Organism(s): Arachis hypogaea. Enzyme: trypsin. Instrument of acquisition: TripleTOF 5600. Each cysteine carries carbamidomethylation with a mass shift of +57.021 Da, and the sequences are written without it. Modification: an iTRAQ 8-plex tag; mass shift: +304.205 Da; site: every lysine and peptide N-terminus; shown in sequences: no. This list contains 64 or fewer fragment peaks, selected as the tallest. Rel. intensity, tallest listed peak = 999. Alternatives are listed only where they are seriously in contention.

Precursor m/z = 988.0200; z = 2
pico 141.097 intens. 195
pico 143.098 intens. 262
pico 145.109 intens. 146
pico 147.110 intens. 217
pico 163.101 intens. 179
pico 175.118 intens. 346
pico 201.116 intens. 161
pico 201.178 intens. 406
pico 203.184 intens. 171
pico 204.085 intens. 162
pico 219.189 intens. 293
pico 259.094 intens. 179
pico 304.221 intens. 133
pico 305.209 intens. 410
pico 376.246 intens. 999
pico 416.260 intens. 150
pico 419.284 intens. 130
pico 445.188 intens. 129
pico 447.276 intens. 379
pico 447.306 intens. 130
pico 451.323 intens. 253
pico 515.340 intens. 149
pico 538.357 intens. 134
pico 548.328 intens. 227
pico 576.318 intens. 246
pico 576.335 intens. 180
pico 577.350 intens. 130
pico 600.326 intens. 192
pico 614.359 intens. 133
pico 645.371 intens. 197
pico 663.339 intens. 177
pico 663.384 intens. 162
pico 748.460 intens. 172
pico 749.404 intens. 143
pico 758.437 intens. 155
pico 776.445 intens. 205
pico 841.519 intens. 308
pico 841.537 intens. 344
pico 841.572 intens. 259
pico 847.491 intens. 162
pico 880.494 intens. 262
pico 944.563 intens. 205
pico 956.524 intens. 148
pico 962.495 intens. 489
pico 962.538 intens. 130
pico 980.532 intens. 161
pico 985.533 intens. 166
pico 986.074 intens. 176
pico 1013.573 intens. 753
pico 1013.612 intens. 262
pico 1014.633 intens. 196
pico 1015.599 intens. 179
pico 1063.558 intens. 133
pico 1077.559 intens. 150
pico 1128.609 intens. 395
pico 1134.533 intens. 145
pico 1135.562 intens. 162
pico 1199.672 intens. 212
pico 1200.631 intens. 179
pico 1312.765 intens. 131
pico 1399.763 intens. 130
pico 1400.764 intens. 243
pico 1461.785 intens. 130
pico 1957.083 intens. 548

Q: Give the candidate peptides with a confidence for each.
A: AAESIADGDLVNVQIR
Conf.: 99%

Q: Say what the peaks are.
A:
- y1 +R, 175.118
- y3 +QI, 416.260
- y4 +V, 515.340
- y7 +LVN, 841.519
- y9 +GD, 1013.573
- y10 +D, 1128.609
- y11 2+ +A, 600.326
- y13 +SI, 1399.763
- b1 +A, 376.246
- b3 +AE, 576.335
- b5 +SI, 776.445
- b6 +A, 847.491
- b7 +D, 962.495
- b5-H2O, 758.437
- a2, 419.284
- a3, 548.328

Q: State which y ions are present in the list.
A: y1, y3, y4, y7, y9, y10, y11 and y13.

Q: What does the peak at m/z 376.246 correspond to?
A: m/z: 376.246 | Ion: b1 | Description: the first residue (A), charge 1+

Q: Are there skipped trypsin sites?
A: No.

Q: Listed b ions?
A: b1, b3, b5, b6 and b7.